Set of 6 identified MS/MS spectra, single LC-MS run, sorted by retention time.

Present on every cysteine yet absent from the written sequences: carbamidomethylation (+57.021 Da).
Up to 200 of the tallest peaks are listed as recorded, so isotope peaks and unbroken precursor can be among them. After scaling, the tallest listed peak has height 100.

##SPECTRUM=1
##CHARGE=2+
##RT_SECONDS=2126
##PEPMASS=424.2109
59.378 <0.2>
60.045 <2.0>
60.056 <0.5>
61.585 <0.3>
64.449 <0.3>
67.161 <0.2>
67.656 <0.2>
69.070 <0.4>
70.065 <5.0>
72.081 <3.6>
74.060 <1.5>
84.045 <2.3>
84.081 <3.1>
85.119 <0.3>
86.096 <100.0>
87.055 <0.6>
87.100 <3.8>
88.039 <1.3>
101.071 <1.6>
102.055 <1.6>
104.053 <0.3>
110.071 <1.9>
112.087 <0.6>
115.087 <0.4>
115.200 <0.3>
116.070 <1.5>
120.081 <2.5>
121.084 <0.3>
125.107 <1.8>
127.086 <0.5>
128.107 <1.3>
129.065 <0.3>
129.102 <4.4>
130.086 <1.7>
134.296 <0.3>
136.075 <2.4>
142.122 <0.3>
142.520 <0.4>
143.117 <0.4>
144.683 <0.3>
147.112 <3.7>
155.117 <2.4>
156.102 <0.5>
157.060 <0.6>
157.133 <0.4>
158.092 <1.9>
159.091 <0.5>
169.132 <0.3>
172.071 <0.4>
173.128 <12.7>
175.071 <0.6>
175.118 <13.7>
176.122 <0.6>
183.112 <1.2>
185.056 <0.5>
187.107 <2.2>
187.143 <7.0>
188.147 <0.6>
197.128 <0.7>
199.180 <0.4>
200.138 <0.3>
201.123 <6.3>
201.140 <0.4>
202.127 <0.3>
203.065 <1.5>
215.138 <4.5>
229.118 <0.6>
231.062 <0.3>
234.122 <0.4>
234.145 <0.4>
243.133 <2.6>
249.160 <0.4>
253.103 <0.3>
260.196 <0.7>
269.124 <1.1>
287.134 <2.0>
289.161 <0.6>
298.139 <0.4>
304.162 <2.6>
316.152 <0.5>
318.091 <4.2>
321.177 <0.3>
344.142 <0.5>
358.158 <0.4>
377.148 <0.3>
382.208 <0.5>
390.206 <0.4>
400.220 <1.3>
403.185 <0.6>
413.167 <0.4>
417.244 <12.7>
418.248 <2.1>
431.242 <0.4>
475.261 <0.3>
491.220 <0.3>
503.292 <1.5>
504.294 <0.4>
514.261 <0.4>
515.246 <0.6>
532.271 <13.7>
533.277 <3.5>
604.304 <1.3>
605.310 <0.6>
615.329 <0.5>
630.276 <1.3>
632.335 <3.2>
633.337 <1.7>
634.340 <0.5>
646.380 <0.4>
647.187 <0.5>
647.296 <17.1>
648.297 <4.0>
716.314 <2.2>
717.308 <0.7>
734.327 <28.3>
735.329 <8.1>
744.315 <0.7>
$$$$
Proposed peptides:
#1 LSDDLER [almost certain, 98%]
Modifications: none
Formula: C34H58N10O15
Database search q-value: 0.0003
Peak annotations: y1 at 175.118 | y2 at 304.162 | y3 at 417.244 | y4 at 532.271 | y5 at 647.296 | y6 at 734.327 | b2 at 201.123 | b3 at 316.152 | y1-NH3 at 158.092 | y2-NH3 at 287.134 | y3-NH3 at 400.220 | y4-H2O at 514.261 | y4-NH3 at 515.246 | y5-NH3 at 630.276 | y6-H2O at 716.314 | y6-NH3 at 717.308 | b2-H2O at 183.112 | b3-H2O at 298.139 | b4-H2O at 413.167 | a2 at 173.128 | int(SD-CO) at 175.071 | int(SD-H2O) at 185.056 | int(SD) at 203.065 | int(LE-CO) at 215.138 | int(DL) at 229.118 | int(DD) at 231.062 | int(LE) at 243.133 | int(SDD) at 318.091 | int(DDL) at 344.142 | int(DLE) at 358.158 | Imm-S at 60.045 | Imm-E-H2O at 84.045 | Imm-L/I at 86.096 | Imm-D at 88.039 | Imm-E at 102.055 | Imm-R-NH3 at 112.087 | Imm-L/I iso1 at 87.100 | y1 iso1 at 176.122 | b2 iso1 at 202.127 | y3 iso1 at 418.248 | y4 iso1 at 533.277 | y5 iso1 at 648.297 | y6 iso1 at 735.329

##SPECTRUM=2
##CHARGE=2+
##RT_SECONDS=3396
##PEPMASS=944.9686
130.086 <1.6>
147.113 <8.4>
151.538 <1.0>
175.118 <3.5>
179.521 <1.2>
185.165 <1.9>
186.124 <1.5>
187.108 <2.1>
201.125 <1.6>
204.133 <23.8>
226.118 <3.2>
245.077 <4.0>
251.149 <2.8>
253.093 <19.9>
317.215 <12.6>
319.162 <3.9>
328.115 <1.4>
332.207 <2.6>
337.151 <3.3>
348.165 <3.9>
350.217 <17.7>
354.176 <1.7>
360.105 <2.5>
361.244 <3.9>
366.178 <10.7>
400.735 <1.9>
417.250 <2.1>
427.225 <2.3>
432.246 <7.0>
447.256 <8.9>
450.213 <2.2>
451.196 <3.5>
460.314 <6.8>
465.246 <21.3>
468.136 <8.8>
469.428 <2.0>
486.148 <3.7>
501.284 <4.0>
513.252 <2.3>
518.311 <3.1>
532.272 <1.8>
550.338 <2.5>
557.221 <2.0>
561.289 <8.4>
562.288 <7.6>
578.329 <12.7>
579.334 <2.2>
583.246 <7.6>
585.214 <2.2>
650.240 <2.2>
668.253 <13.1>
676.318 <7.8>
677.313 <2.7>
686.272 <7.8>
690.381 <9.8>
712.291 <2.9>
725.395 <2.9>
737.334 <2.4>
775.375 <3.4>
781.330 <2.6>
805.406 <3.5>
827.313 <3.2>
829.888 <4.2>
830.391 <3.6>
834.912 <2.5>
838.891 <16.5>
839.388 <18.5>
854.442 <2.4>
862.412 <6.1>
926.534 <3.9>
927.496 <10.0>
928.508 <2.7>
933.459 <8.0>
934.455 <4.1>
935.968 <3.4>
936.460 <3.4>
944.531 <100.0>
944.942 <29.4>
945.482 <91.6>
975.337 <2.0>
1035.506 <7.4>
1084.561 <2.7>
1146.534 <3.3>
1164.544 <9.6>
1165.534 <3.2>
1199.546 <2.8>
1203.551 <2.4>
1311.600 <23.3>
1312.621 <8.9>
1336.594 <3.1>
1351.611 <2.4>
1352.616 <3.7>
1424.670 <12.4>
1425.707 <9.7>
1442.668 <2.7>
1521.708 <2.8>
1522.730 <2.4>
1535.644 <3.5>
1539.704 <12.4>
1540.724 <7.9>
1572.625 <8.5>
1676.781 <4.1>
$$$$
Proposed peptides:
#1 VLHDLFETEDKDKDGK [almost certain, 99%]
Modifications: none
Formula: C82H129N21O30
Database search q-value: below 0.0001
Peak annotations: y1 at 147.113 | y2 at 204.133 | y3 at 319.162 | y4 at 447.256 | y6 at 690.381 | y7 at 805.406 | y9 at 1035.506 | y10 at 1164.544 | y11 at 1311.600 | y12 at 1424.670 | y13 at 1539.704 | y14 at 1676.781 | y14^2 at 838.891 | b3 at 350.217 | b4 at 465.246 | b5 at 578.329 | b6 at 725.395 | b7 at 854.442 | b10 at 1199.546 | b12 at 1442.668 | y1-NH3 at 130.086 | y2-H2O at 186.124 | y2-NH3 at 187.108 | y10-H2O at 1146.534 | y13-H2O at 1521.708 | y14-H2O^2 at 829.888 | b3-H2O at 332.207 | a2 at 185.165 | a5 at 550.338 | prec-H2O^2 at 935.968 | int(ED) at 245.077 | int(LH) at 251.149 | int(HD) at 253.093 | int(LHD) at 366.178 | b5 iso1 at 579.334 | y14-H2O^2 iso1 at 830.391 | y14^2 iso1 at 839.388

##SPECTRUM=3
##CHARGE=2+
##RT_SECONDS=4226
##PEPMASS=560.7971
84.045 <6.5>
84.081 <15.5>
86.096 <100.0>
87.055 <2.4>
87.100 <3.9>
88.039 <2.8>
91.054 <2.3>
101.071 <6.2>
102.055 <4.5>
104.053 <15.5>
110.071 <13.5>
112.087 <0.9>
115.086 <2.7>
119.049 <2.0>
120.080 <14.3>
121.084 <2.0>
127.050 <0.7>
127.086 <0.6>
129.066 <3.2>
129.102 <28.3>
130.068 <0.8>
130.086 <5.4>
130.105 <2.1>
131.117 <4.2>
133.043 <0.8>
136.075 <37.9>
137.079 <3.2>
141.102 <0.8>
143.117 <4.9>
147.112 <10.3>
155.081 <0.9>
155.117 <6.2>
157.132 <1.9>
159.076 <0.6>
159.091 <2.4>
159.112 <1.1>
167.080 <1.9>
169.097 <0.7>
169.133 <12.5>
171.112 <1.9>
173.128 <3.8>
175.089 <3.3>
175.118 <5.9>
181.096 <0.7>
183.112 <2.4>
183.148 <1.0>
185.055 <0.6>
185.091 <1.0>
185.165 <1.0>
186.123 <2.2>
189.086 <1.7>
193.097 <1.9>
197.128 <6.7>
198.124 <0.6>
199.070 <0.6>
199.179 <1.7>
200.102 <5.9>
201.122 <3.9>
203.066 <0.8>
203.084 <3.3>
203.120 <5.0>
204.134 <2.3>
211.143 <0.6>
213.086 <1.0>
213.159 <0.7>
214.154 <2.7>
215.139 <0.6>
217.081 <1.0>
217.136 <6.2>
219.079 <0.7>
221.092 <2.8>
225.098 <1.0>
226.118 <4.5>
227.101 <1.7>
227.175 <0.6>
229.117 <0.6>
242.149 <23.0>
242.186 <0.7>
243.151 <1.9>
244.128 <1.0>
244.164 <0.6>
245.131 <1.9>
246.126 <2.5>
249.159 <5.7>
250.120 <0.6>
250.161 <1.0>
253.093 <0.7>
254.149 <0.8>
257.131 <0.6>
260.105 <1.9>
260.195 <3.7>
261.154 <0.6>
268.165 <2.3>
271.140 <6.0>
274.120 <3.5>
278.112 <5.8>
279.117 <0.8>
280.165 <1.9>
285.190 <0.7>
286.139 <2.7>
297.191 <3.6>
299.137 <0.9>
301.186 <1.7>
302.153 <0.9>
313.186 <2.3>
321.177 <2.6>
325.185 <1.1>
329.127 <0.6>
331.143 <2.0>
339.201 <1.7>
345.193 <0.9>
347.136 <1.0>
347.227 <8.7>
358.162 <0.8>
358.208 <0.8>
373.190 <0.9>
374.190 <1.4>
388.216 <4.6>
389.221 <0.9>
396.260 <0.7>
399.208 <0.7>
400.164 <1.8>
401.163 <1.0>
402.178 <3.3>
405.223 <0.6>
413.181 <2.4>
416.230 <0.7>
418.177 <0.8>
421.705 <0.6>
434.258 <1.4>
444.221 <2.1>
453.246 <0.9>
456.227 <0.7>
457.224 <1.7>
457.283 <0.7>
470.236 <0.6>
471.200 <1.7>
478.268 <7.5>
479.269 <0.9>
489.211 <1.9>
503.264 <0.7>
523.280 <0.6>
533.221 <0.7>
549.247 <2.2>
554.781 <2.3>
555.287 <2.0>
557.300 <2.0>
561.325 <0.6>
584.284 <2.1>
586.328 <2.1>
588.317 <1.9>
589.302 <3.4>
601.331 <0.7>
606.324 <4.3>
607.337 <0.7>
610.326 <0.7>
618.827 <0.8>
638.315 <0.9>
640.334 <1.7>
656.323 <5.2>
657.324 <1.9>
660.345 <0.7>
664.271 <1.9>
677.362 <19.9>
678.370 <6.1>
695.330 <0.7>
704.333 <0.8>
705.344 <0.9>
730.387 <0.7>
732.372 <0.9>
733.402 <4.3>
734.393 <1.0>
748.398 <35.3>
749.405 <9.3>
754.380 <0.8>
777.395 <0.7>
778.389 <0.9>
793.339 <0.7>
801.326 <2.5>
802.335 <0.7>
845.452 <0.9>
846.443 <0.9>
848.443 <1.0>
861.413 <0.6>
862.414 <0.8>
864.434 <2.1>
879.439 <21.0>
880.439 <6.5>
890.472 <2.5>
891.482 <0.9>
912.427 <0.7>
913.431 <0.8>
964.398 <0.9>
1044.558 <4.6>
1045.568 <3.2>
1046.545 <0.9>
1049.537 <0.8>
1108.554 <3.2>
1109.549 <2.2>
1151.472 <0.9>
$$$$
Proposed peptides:
#1 AGLMAAQMSLK [almost certain, 99%]
Modifications: none
Formula: C47H85N13O14S2
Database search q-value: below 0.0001
Peak annotations: y1 at 147.112 | y2 at 260.195 | y3 at 347.227 | y4 at 478.268 | y5 at 606.324 | y6 at 677.362 | y7 at 748.398 | y8 at 879.439 | y10 at 1049.537 | b2 at 129.066 | b3 at 242.149 | b4 at 373.190 | b5 at 444.221 | y1-H2O at 129.102 | y1-NH3 at 130.086 | y2-H2O at 242.186 | y5-H2O at 588.317 | y5-NH3 at 589.302 | y7-H2O at 730.387 | y8-NH3 at 862.414 | a2 at 101.071 | a3 at 214.154 | a4 at 345.193 | a5 at 416.230 | int(GL-CO) at 143.117 | int(GL) at 171.112 | int(SL-CO) at 173.128 | int(MA-CO) at 175.089 | int(SL-H2O) at 183.112 | int(AQ) at 200.102 | int(SL) at 201.122 | int(MA) at 203.084 | int(LM-CO) at 217.136 | int(MS) at 219.079 | int(LM) at 245.131 | int(QM) at 260.105 | int(AAQ) at 271.140 | int(MAA) at 274.120 | int(GLM) at 302.153 | int(QMS-H2O) at 329.127 | int(AQM) at 331.143 | int(QMS) at 347.136 | int(MAAQ) at 402.178 | int(AQMS) at 418.177 | Imm-Q-NH3 at 84.045 | Imm-K-NH3 at 84.081 | Imm-L/I at 86.096 | Imm-M at 104.053 | Imm-L/I iso1 at 87.100 | b2 iso1 at 130.068 | y1-H2O iso1 at 130.105 | b3 iso1 at 243.151 | y4 iso1 at 479.269 | y6 iso1 at 678.370 | y7 iso1 at 749.405 | y8 iso1 at 880.439

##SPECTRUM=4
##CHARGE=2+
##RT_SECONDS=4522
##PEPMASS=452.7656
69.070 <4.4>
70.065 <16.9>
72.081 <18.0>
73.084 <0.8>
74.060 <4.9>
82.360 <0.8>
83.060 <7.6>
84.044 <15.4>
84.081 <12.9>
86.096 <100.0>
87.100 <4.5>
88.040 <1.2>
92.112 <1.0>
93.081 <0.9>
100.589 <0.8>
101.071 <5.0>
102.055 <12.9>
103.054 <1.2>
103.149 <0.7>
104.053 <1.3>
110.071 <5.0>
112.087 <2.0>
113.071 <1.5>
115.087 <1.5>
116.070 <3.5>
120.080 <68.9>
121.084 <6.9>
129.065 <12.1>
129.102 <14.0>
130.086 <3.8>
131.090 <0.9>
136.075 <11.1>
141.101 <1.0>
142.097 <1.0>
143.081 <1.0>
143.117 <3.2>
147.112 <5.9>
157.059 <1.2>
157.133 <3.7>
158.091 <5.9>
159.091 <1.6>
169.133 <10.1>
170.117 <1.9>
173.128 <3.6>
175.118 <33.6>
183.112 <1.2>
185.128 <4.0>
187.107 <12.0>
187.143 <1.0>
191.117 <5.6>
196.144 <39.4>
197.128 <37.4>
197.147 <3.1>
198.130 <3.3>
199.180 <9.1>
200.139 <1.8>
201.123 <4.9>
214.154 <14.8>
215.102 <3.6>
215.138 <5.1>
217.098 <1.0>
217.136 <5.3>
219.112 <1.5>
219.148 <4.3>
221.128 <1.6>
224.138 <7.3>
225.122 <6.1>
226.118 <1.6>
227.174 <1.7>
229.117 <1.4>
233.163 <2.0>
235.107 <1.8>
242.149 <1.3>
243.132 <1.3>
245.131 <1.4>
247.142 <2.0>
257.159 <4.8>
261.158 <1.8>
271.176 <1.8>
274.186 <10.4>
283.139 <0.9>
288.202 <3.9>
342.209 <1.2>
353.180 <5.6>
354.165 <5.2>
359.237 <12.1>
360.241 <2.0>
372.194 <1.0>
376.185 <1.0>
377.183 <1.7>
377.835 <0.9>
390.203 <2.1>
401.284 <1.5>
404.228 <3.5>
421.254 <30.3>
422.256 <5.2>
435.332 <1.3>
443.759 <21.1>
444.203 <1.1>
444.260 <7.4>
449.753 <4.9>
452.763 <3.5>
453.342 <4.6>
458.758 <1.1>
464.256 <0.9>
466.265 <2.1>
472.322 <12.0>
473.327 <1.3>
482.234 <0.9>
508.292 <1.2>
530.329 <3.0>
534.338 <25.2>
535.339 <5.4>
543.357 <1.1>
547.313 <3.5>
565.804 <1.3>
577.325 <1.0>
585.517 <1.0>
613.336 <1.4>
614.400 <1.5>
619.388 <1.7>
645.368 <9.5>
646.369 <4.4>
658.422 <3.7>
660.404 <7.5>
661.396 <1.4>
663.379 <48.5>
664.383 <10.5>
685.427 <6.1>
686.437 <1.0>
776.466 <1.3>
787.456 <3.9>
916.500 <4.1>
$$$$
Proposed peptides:
#1 QIEIFVR [almost certain, 99%]
Modifications: none
Formula: C42H69N11O11
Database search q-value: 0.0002
Peak annotations: y1 at 175.118 | y2 at 274.186 | y3 at 421.254 | y4 at 534.338 | y5 at 663.379 | y6 at 776.466 | b2 at 242.149 | y1-NH3 at 158.091 | y2-NH3 at 257.159 | y3-NH3 at 404.228 | y5-H2O at 645.368 | b2-H2O at 224.138 | b2-NH3 at 225.122 | b3-H2O at 353.180 | b3-NH3 at 354.165 | b4-H2O at 466.265 | b5-H2O at 613.336 | a1 at 101.071 | a2 at 214.154 | prec-H2O^2 at 443.759 | prec^2 at 452.763 | int(IE-CO) at 215.138 | int(FV-CO) at 219.148 | int(IF-CO) at 233.163 | int(IE) at 243.132 | int(FV) at 247.142 | int(IF) at 261.158 | int(EIF) at 390.203 | Imm-V at 72.081 | Imm-E-H2O at 84.044 | Imm-L/I at 86.096 | Imm-E at 102.055 | Imm-R-NH3 at 112.087 | Imm-F at 120.080 | Imm-V iso1 at 73.084 | Imm-L/I iso1 at 87.100 | Imm-F iso1 at 121.084 | y3 iso1 at 422.256 | prec-H2O^2 iso1 at 444.260 | y4 iso1 at 535.339 | y5-H2O iso1 at 646.369 | y5 iso1 at 664.383
Likely interfering peptide: LIDVEEKEILR, charge 3, m/z 452.93; its peaks: b2 at 227.174 | y2 at 288.202 | y3 at 401.284 | y4 at 530.329 | y5 at 658.422 | y7 at 916.500

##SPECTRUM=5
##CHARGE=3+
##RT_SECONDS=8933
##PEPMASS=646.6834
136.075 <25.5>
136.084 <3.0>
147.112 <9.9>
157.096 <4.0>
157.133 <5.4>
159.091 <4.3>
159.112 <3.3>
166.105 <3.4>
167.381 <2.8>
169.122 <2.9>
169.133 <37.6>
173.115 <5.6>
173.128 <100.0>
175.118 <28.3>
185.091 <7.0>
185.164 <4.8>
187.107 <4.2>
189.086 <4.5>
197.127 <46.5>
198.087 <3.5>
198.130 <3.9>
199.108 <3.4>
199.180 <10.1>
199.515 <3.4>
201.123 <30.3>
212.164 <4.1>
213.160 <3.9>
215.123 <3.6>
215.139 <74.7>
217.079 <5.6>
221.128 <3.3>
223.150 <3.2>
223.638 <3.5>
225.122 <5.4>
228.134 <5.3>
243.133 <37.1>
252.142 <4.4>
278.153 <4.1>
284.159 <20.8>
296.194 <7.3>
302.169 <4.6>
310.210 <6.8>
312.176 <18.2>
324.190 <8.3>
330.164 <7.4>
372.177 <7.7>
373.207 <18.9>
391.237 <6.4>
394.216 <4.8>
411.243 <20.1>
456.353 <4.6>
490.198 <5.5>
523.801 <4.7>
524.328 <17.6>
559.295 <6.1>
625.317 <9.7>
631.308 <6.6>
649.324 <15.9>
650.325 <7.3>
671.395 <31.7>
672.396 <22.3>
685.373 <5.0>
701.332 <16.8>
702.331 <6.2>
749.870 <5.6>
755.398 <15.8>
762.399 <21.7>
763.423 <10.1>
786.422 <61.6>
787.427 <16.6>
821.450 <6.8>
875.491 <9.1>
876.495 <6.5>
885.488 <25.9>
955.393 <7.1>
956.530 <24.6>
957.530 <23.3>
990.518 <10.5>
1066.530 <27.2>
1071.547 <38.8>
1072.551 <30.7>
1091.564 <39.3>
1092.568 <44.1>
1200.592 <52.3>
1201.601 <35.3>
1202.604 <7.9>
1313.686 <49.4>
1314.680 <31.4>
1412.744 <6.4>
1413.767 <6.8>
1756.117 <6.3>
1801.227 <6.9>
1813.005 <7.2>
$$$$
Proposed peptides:
#1 ELVSPVLEDAVDFLVHR [almost certain, 99%]
Modifications: none
Formula: C88H140N22O27
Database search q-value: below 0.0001
Peak annotations: y1 at 175.118 | y2 at 312.176 | y3 at 411.243 | y4 at 524.328 | y5 at 671.395 | y6 at 786.422 | y7 at 885.488 | y8 at 956.530 | y9 at 1071.547 | y10 at 1200.592 | y11 at 1313.686 | y12 at 1412.744 | y13^2 at 755.398 | b2 at 243.133 | y3-NH3 at 394.216 | b2-H2O at 225.122 | b3-H2O at 324.190 | a2 at 215.139 | int(SP-CO) at 157.096 | int(VS-CO) at 159.112 | int(PV-CO) at 169.133 | int(SP) at 185.091 | int(LV-CO) at 185.164 | int(VS) at 187.107 | int(PV) at 197.127 | int(LV) at 213.160 | int(VSP) at 284.159 | int(PVL) at 310.210 | int(PVLEDA) at 625.317 | int(PV) iso1 at 198.130 | y5 iso1 at 672.396 | y6 iso1 at 787.427 | y8 iso1 at 957.530 | y9 iso1 at 1072.551 | y10 iso1 at 1201.601 | y10 iso2 at 1202.604 | y11 iso1 at 1314.680

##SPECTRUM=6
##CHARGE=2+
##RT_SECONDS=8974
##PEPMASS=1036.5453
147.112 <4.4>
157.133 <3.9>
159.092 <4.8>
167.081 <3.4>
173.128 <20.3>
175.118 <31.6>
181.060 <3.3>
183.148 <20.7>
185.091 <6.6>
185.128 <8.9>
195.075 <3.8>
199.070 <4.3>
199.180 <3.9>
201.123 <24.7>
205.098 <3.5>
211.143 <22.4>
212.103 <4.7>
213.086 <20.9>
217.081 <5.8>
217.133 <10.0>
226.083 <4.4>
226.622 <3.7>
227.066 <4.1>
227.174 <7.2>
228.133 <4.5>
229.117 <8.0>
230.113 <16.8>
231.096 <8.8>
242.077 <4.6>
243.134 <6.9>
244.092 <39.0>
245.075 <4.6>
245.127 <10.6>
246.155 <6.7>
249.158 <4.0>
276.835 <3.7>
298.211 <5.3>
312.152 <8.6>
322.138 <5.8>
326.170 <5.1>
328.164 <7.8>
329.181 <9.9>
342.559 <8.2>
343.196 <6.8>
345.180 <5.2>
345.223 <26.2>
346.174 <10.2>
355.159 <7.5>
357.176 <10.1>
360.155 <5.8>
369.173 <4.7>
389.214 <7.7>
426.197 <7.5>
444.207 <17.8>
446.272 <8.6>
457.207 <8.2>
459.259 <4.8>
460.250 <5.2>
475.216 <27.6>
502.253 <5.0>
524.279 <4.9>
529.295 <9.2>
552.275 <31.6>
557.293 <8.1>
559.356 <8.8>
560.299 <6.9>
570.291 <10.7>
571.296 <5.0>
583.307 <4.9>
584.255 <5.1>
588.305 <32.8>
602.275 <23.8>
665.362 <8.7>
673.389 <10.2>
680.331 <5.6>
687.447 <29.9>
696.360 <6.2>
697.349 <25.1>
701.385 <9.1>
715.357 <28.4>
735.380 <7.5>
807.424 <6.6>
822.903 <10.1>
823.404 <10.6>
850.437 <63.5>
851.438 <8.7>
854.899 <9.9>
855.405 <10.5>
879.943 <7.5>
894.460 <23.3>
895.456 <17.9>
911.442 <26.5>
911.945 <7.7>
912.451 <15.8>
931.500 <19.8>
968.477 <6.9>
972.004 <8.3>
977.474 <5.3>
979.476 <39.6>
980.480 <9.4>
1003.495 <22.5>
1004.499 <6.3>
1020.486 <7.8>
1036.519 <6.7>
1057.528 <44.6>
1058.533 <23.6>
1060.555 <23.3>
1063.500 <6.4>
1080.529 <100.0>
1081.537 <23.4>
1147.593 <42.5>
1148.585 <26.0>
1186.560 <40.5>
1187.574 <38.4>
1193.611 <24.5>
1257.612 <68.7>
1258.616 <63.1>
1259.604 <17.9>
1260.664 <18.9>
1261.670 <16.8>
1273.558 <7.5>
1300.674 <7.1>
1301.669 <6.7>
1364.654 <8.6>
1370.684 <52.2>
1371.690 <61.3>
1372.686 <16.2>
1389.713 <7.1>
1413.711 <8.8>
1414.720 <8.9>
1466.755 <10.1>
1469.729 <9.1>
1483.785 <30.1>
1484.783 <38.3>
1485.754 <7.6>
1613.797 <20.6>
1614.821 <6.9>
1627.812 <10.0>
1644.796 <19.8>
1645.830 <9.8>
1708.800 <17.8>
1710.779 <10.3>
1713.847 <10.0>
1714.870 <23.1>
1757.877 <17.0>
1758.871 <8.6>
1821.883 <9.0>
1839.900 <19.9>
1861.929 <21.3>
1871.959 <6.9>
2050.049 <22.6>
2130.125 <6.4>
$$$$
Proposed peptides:
#1 ISQYPVGPERPIFENVAR [highly likely, 90%]
Modifications: none
Formula: C94H146N26O27
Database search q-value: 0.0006
Peak annotations: y1 at 175.118 | y2 at 246.155 | y3 at 345.223 | y5 at 588.305 | y6 at 735.380 | y13 at 1483.785 | y16 at 1871.959 | b2 at 201.123 | b3 at 329.181 | b13 at 1484.783 | b14^2 at 807.424 | b3-NH3 at 312.152 | b4-NH3 at 475.216 | a2 at 173.128
Likely interfering peptide: LPFTEILAEYSLAYDAVR, charge 2, m/z 1036.04; its peaks: b2 at 211.143 | b4 at 459.259 | y4 at 460.250 | b6 at 701.385 | y8 at 894.460 | y9 at 1057.528 | y11 at 1257.612 | y12 at 1370.684

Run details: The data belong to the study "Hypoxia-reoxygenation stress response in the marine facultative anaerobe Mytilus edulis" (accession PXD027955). The biological material was derived from Mytilus edulis. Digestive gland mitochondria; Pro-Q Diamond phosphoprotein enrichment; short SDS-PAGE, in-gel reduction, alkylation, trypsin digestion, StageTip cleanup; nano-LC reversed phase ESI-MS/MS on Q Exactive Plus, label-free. Experimental condition: material: digestive gland mitochondria; extract: phosphoprotein enrichment; treatment: hypoxia-reoxygenation (10 min anoxia, 15 min reoxygenation). Digested with trypsin.